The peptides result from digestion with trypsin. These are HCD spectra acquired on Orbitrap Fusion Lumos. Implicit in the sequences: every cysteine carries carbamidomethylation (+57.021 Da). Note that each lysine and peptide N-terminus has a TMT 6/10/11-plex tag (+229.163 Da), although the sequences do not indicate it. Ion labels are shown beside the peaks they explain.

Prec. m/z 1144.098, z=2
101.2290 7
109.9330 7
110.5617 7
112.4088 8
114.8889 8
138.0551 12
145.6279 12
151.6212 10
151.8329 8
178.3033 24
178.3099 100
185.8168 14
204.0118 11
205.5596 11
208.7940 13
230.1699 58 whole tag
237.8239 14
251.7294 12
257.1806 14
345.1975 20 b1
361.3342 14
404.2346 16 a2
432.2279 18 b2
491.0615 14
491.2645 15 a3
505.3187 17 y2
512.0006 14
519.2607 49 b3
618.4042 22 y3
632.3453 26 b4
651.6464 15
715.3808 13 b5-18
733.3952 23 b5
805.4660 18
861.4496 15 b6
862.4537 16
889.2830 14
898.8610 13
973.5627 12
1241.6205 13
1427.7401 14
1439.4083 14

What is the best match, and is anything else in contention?
DSSITQGPSFAYGELEK
Confidence: 0.99

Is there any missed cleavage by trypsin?
No.

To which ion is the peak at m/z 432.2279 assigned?
The ion at m/z 432.2279 is b2, corresponding to the first 2 residues (DS), charge 1+.

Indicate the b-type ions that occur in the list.
b1, b2, b3, b4, b5 and b6.